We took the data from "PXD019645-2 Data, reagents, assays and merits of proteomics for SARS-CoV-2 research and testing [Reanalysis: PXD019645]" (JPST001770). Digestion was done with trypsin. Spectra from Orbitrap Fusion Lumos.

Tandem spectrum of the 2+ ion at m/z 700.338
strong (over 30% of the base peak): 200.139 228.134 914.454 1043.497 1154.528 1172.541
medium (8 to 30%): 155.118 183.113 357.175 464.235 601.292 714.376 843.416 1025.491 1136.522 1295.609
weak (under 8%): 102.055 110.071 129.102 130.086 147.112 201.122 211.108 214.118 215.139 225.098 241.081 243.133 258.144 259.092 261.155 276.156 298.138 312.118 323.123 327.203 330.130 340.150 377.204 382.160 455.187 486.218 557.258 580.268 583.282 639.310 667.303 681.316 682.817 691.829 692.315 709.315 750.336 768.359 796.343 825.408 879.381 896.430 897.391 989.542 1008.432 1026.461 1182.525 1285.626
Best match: NLEEAELHSTEK [99%]
PTMs: none
Monoisotopic mass: 1398.6627 Da
Share of listed intensity explained: 82%
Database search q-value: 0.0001
Residues the ladder does not order: none
Identified fragments: E immonium at 102.055 | H immonium at 110.071 | y1-H2O at 129.102 | y1-NH3 at 130.086 | y1 at 147.112 | a2 at 200.139 | b2-NH3 at 211.108 | int LE-CO at 215.139 | int HS at 225.098 | b2 at 228.134 | int EE-H2O at 241.081 | int LE at 243.133 | y2-H2O at 258.144 | int EE at 259.092 | y2 at 276.156 | int EEA-H2O at 312.118 | int EEA at 330.130 | b3-NH3 at 340.150 | b3 at 357.175 | y3 at 377.204 | int HSTE at 455.187 | y4 at 464.235 | b4 at 486.218 | b5 at 557.258 | y5-H2O at 583.282 | y5 at 601.292 | precursor-NH3++ at 691.829 | y6 at 714.376 | y7-H2O at 825.408 | y7 at 843.416 | y8 at 914.454 | y9-H2O at 1025.491 | y9-NH3 at 1026.461 | y9 at 1043.497 | y10-H2O at 1154.528 | y10 at 1172.541 | y11 at 1285.626